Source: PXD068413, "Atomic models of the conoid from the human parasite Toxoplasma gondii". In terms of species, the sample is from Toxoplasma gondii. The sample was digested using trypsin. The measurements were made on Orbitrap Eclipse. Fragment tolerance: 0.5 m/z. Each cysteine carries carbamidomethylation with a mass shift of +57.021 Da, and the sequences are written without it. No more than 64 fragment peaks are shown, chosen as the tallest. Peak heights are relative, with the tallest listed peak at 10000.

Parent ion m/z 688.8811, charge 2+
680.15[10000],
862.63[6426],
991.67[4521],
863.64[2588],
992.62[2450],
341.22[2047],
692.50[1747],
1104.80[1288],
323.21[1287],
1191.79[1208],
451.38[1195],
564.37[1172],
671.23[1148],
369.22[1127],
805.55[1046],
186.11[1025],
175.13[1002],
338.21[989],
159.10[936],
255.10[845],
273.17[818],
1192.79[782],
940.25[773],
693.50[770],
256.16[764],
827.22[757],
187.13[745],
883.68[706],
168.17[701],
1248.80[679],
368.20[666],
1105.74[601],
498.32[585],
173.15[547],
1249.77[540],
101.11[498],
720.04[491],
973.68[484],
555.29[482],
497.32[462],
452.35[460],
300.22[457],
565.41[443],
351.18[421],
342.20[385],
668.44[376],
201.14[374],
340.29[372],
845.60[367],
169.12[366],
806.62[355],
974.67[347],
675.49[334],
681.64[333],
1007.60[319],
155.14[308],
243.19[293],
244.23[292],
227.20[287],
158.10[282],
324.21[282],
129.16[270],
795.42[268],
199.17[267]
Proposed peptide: QGSIEGLQILYR
Probability correct: 99%
Other possibilities: nothing close
Theoretical neutral mass: 1375.7460 Da
Error: +1.2 ppm
Backbone bonds with an ion: 11 of 11
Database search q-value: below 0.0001
Observed mass: 1375.748 Da
Order taken from the database: none
Annotation:
680.15[10000] "precursor-H2O 2+",
862.63[6426] "y7",
991.67[4521] "y8",
863.64[2588] "y7 isotope",
992.62[2450] "y8 isotope",
341.22[2047] "none",
692.50[1747] "y5",
1104.80[1288] "y9",
323.21[1287] "none",
1191.79[1208] "y10",
451.38[1195] "y3",
564.37[1172] "y4",
671.23[1148] "none",
369.22[1127] "b4-NH3",
805.55[1046] "y6",
186.11[1025] "b2",
175.13[1002] "y1",
338.21[989] "y2",
159.10[936] "none",
255.10[845] "b3-H2O",
273.17[818] "b3",
1192.79[782] "y10 isotope",
940.25[773] "none",
693.50[770] "y5 isotope",
256.16[764] "none",
827.22[757] "none",
187.13[745] "none",
883.68[706] "none",
168.17[701] "b2-H2O",
1248.80[679] "y11",
368.20[666] "b4-H2O",
1105.74[601] "y9 isotope",
498.32[585] "b5-NH3",
173.15[547] "none",
1249.77[540] "y11 isotope",
101.11[498] "a1",
720.04[491] "none",
973.68[484] "y8-H2O",
555.29[482] "b6-NH3",
497.32[462] "b5-H2O",
452.35[460] "y3 isotope",
300.22[457] "none",
565.41[443] "y4 isotope",
351.18[421] "none",
342.20[385] "none",
668.44[376] "b7-NH3",
201.14[374] "none",
340.29[372] "none",
845.60[367] "y7-NH3",
169.12[366] "none",
806.62[355] "y6 isotope",
974.67[347] "none",
675.49[334] "y5-NH3",
681.64[333] "none",
1007.60[319] "none",
155.14[308] "none",
243.19[293] "none",
244.23[292] "none",
227.20[287] "none",
158.10[282] "none",
324.21[282] "none",
129.16[270] "none",
795.42[268] "b8-H2O",
199.17[267] "none"